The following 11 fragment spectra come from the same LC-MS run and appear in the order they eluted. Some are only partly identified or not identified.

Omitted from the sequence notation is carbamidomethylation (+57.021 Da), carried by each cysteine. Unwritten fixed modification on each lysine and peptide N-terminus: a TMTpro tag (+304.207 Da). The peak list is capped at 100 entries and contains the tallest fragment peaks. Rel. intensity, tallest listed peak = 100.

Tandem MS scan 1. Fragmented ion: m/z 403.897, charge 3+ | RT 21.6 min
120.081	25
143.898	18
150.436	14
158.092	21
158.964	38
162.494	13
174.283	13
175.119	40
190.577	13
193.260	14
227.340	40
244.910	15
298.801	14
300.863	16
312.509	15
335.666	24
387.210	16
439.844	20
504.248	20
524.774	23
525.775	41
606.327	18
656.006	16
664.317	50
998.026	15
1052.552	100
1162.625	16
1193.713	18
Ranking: no confident match

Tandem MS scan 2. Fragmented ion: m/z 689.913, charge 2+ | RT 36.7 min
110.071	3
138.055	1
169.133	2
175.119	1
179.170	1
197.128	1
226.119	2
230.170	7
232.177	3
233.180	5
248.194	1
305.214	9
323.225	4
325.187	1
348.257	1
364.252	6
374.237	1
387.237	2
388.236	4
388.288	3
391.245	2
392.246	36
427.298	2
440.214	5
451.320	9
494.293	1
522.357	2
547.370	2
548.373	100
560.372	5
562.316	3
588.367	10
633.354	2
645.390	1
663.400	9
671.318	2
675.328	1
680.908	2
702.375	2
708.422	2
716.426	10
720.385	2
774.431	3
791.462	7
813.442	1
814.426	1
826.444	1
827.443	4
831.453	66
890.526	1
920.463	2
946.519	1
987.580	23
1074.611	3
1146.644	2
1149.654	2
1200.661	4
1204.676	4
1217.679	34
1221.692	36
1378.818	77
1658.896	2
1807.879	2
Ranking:
1. GVSPADPK | weak, 45%
2. another sequence or form | weak, 55%
Fragment assignments:
305.214	whole tag
451.320	y1
548.373	y2
645.390	b4
663.400	y3
680.908	precursor-H2O²⁺
716.426	b5
813.442	b6-H2O
831.453	b6
1378.818	precursor

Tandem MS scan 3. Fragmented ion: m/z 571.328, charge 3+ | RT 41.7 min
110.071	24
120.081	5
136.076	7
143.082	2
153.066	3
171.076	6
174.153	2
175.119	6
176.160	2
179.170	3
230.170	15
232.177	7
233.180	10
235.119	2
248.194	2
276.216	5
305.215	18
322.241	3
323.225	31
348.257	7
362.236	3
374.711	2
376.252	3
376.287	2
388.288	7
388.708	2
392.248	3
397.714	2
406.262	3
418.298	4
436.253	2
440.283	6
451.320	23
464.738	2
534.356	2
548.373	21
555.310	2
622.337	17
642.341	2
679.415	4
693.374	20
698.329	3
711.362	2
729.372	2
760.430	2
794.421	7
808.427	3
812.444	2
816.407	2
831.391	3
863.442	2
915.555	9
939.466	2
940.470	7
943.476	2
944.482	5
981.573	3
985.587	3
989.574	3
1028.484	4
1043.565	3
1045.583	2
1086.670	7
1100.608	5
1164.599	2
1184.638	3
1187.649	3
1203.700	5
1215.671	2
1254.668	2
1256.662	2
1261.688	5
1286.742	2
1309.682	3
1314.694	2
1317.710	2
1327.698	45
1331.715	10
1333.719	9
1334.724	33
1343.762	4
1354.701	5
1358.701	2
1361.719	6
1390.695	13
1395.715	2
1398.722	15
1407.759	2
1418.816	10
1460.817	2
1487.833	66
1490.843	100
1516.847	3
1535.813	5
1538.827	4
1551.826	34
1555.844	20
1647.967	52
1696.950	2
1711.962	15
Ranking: not identified

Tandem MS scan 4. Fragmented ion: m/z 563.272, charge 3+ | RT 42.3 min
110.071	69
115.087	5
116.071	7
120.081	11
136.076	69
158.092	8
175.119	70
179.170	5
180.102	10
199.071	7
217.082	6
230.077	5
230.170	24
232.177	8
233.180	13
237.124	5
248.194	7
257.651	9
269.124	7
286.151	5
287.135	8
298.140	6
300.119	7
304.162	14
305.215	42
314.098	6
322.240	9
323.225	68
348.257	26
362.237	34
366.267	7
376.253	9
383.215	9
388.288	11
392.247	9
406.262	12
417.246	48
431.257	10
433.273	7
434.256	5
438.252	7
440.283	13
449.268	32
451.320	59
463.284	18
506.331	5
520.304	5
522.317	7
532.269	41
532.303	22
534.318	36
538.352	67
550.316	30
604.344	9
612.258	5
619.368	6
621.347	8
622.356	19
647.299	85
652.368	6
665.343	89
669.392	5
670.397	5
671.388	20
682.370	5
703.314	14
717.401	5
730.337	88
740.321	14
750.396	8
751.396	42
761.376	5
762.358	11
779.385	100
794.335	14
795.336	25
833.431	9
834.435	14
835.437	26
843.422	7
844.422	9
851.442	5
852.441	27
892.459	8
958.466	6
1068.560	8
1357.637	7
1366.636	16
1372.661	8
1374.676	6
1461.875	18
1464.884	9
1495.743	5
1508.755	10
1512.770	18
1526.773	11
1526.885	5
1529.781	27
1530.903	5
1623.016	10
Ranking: no peptide assigned
Some peaks fit a peptide that may have been co-isolated: GSTDNLM[Oxidation]DDIER, 3+, precursor 562.60. Ions: y1 175.119, y2 304.162, y3 417.246, b2 449.268, y4 532.269, b3 550.316, y5 647.299, b4 665.343, b5 779.385, y6 794.335

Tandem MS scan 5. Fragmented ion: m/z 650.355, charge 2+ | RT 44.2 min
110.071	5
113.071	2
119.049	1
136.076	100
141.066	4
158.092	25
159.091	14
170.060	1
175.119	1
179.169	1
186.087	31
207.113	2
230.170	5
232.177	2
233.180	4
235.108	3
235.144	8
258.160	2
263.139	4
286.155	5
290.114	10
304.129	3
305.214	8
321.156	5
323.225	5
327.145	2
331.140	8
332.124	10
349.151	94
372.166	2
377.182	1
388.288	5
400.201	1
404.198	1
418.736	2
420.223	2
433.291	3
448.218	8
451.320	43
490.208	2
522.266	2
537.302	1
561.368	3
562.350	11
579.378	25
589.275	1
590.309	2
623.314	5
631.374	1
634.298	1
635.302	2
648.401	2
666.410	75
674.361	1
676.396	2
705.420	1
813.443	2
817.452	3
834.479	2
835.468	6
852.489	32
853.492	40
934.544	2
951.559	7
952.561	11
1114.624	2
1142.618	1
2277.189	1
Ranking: unidentified

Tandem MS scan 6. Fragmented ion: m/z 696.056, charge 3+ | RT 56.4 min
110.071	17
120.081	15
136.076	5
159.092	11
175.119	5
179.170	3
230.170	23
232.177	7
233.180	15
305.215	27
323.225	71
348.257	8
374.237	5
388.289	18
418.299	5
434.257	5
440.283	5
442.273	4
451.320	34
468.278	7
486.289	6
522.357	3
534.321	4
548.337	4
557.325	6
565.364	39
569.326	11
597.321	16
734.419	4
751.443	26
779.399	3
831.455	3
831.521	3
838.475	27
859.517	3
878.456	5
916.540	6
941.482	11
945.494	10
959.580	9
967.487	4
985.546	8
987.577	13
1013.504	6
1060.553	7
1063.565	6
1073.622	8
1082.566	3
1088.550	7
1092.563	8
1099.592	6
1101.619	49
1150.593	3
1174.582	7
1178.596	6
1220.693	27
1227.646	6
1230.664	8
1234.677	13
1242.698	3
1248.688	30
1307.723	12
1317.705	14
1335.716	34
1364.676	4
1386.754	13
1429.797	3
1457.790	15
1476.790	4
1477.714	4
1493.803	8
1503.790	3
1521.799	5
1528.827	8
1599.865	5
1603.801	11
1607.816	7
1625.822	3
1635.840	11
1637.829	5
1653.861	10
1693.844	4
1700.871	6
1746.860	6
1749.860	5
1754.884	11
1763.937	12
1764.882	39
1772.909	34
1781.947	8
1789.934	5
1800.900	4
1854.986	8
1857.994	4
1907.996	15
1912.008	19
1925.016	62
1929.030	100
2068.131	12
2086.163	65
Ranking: no confident match

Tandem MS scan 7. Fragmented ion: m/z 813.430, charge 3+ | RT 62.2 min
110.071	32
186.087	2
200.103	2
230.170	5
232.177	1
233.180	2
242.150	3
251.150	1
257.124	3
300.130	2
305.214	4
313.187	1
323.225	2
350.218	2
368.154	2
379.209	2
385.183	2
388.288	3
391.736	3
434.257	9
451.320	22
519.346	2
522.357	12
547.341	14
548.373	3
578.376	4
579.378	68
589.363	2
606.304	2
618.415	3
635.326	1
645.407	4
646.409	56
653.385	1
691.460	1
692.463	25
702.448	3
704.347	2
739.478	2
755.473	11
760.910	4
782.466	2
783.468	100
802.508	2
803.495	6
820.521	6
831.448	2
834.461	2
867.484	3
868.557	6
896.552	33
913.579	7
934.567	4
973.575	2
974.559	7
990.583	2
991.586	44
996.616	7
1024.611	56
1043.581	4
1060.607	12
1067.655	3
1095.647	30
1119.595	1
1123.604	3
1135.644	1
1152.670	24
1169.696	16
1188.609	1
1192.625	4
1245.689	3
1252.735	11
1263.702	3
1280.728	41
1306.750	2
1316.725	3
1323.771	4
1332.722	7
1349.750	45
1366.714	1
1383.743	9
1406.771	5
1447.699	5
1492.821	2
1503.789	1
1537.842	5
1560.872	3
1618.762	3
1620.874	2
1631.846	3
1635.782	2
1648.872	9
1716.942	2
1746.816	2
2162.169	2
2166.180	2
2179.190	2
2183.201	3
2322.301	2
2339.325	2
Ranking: no confident match

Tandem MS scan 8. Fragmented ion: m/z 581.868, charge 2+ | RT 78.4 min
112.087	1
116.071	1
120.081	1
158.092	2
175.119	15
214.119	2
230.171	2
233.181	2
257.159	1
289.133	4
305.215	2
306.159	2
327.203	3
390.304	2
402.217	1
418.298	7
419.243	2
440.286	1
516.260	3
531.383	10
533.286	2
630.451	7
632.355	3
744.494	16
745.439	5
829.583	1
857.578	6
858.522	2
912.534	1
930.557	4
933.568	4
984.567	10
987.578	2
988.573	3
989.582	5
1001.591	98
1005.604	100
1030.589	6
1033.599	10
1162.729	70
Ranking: unidentified

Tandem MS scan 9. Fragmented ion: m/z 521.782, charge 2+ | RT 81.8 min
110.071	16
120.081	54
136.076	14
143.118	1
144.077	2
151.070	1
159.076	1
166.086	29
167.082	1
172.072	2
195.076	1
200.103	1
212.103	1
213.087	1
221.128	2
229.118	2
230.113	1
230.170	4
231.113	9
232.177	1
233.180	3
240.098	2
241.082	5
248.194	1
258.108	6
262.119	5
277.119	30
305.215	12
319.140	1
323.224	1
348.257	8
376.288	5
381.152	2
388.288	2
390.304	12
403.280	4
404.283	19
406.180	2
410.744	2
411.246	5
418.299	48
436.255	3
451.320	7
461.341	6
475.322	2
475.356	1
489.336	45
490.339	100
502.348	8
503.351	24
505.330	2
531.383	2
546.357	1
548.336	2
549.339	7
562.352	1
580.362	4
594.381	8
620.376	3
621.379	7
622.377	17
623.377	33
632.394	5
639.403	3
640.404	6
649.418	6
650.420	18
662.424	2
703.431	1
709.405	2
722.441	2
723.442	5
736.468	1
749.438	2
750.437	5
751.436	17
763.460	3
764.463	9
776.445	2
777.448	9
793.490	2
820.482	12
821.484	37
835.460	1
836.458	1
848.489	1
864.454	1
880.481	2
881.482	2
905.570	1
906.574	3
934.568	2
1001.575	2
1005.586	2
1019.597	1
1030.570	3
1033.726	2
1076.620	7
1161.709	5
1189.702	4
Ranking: unknown

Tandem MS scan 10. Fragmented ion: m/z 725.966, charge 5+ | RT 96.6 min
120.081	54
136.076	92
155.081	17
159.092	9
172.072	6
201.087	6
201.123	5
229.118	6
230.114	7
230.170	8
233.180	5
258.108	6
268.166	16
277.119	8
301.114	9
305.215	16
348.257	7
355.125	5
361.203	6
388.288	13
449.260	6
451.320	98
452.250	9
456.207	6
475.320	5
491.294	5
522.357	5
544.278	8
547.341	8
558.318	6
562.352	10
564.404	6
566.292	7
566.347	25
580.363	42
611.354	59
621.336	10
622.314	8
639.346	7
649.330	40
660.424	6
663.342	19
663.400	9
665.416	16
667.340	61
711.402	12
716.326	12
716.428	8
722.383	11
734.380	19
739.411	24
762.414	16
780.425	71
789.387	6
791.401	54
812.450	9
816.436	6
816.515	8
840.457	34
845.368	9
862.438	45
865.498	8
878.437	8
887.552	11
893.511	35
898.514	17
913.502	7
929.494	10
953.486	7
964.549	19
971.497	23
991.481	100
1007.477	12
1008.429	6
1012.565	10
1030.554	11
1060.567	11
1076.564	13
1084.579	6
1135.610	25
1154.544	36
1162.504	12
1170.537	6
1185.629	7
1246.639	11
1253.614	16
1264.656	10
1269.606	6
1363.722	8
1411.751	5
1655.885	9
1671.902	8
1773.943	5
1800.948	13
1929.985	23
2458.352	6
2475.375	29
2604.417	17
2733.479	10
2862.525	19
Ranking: unidentified

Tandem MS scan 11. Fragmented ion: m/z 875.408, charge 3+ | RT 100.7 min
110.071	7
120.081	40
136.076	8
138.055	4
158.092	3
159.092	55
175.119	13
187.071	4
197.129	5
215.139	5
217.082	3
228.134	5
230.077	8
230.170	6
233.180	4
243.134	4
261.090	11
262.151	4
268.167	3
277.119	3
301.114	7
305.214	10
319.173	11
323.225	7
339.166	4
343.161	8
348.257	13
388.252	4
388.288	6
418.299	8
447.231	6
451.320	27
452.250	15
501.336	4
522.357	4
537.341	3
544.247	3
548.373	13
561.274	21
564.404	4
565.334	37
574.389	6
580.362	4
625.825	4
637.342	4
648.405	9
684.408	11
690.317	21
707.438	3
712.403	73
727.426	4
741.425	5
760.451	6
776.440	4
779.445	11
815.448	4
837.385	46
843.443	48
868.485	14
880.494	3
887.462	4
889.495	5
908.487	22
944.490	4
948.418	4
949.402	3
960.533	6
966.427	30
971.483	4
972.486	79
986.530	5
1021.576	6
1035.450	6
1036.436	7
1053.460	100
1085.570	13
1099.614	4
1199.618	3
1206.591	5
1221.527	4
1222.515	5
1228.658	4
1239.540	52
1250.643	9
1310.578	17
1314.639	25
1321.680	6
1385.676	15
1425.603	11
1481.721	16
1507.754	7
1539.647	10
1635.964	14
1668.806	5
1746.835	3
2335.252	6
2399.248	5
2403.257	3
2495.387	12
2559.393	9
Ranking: no confident match

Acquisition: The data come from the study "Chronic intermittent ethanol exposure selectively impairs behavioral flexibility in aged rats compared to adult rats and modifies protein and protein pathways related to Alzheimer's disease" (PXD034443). Sampled organism(s): Rattus norvegicus. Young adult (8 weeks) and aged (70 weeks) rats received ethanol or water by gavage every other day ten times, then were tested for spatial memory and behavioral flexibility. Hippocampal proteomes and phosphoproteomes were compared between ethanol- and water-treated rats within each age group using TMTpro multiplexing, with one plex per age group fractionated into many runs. Recorded for this sample: material: hippocampus; time: aged (70 weeks old at start); tmt mix: ethanol gavage and water gavage rats; fraction: 1. Digestion enzyme: trypsin. Data acquired on Q Exactive HF.